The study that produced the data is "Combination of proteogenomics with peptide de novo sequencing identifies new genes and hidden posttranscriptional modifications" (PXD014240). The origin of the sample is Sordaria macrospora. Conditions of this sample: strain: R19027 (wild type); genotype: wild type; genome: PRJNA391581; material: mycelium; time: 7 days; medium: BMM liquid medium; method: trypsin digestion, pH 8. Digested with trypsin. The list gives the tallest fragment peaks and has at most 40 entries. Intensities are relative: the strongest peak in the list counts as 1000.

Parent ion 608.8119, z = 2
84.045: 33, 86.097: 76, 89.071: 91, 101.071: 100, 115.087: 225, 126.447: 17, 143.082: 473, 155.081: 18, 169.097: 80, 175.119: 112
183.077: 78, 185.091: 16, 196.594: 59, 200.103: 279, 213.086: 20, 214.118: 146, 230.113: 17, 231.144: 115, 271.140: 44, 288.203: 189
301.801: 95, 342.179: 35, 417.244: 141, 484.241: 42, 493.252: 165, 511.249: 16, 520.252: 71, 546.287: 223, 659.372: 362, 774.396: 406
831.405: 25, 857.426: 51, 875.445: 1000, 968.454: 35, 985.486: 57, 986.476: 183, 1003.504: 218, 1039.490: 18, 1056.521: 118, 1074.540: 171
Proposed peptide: AAAQTDLEELR
Reliability: 0.99
Modified residues: none; Molecular formula: C50H85N15O20; Monoisotopic mass: 1215.6095 Da; Error: -0.2 ppm; Share of listed intensity explained: 85%; From protein: Anthranilate phosphoribosyltransferase (SMACR_07336, A0A8S8ZID3); Protein's organism: Sordaria macrospora; Residues whose order the peaks leave open: none
Marked peaks:
y1 175.12
y2 288.20
y3 417.24
y4 546.29
y5 659.37
y6 774.40
y7 875.45
y8 1003.50
y9 1074.54
b2 143.08
b3 214.12
b4 342.18
y8-H2O 985.49
y8-NH3 986.48
y8-H2O^2 493.25
y9-H2O 1056.52
a2 115.09
int. AQ 200.10
int. QT 230.11
int. AAQ 271.14
imm(E-H2O) 84.05
imm(L/I) 86.10
imm(Q) 101.07